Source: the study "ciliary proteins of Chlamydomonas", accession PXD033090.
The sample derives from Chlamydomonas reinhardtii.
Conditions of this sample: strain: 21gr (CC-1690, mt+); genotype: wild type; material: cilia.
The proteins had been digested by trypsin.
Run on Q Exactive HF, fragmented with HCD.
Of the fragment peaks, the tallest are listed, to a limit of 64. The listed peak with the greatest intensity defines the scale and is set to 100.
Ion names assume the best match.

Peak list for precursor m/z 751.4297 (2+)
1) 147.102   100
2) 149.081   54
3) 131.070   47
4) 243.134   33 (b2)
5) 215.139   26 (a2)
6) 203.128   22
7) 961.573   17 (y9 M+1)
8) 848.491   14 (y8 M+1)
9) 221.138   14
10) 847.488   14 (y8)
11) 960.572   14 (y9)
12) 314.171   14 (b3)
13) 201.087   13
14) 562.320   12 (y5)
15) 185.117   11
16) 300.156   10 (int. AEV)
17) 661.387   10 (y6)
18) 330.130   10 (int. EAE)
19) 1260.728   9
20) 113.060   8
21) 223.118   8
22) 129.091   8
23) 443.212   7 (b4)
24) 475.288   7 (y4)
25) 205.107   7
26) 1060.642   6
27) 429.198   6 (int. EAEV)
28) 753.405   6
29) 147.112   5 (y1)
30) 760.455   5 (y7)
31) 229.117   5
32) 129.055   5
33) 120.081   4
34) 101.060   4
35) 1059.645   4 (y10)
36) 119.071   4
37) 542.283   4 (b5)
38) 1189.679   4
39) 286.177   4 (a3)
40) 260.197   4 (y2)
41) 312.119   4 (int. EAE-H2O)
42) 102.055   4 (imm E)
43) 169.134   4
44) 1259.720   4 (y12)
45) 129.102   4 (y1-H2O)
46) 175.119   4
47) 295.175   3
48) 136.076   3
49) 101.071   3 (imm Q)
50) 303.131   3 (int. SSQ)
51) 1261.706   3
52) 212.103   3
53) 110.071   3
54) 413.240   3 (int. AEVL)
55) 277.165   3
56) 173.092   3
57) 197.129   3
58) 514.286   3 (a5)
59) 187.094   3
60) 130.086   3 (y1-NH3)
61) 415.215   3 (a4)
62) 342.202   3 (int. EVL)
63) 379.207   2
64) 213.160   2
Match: IEAEVLSVVSSQIK
Estimated probability: 99%
Next best: none in contention
Error: +3.3 ppm
Bond coverage: 11 of 13
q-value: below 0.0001
Observed mass: 1500.845 Da